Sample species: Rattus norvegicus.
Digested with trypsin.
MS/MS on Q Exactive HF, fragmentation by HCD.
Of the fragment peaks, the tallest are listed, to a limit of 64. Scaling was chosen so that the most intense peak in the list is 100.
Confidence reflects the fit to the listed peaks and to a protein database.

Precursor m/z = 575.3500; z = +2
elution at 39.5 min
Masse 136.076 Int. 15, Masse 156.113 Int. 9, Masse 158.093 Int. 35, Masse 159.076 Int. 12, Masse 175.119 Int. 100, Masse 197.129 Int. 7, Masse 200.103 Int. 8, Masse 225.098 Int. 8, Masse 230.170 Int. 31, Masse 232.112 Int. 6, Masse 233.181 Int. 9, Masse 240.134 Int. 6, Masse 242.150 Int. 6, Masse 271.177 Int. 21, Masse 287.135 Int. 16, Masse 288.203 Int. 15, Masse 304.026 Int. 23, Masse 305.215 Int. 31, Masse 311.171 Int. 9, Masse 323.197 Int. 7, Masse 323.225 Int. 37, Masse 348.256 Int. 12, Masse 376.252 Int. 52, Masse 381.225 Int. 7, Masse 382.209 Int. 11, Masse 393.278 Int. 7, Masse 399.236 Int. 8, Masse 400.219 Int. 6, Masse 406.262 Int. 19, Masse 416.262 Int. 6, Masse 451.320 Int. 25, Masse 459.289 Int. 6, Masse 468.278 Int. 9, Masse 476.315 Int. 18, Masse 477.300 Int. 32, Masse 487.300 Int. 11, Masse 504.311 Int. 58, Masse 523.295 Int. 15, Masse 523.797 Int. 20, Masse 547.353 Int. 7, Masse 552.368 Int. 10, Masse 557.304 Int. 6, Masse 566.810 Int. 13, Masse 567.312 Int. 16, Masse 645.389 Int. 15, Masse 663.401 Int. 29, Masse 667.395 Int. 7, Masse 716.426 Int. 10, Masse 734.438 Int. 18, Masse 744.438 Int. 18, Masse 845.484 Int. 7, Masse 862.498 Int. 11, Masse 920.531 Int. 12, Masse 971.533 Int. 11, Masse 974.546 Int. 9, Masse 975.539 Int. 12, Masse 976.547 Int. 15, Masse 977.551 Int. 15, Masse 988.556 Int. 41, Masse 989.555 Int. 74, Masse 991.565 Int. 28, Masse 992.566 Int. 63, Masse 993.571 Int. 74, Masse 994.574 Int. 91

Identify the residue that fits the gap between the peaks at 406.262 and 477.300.
Observed 71.038, residue mass 71.037, matched to alanine (A).

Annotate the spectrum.
158.093 y1-NH3 | 175.119 y1 | 271.177 y2-NH3 | 287.135 internal-SAQ | 288.203 y2 | 305.215 whole tag | 399.236 y3-NH3 | 400.219 internal-SAQL | 406.262 b1 | 416.262 y3 | 459.289 b2-H2O | 477.300 b2 | 487.300 y4 | 557.304 y5-NH3 | 645.389 b4-H2O | 663.401 b4 | 716.426 b5-H2O | 734.438 b5 | 744.438 y7 | 862.498 b6

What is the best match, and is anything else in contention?
(+304.21)-TAVSAQLR - near certain

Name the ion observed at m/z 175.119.
m/z 175.119 is labelled y1, which refers to the last residue (R), charge 1+.

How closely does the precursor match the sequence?
Against the calculated m/z of 575.3492, the error is +1.4 ppm.